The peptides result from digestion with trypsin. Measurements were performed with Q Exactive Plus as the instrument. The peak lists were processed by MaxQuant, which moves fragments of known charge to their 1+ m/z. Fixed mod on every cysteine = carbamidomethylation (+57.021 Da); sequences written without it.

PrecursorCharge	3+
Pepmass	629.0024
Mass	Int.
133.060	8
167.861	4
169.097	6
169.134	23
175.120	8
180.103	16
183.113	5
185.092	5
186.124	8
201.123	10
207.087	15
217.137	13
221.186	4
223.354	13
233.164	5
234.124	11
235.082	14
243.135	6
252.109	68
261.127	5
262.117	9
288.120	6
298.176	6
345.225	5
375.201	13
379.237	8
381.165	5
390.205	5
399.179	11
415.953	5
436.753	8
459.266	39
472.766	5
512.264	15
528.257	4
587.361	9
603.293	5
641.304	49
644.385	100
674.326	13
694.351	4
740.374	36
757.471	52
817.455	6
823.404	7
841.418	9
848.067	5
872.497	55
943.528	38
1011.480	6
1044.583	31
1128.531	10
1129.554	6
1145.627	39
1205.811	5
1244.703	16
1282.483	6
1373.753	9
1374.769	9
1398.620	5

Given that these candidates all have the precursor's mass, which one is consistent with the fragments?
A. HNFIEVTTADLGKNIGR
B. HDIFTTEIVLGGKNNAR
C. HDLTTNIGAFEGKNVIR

(A)

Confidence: 99%
Identified fragments: y6 at 644.385, b2 at 252.109, y8 at 872.497, y7 at 757.471, b5 at 641.304, y4 at 459.266, y11 at 1145.627, y9 at 943.528, b6 at 740.374, y10 at 1044.583, y12 at 1244.703, b4 at 512.264, b2-17 at 235.082, NFI internal at 375.201, NF-28 internal at 234.124, b3 at 399.179, b10 at 1128.531, VT internal at 201.123, NF internal at 262.117, b7 at 841.418, y13 at 1373.753, y5 at 587.361, GK internal at 186.124, y7(2+) at 379.237, y1 at 175.120, y8(2+) at 436.753, b7-18 at 823.404, IE internal at 243.135, TAD internal at 288.120, y15(2+) at 817.455, FIE internal at 390.205, b3-18 at 381.165, y3 at 345.225, VT-18 internal at 183.113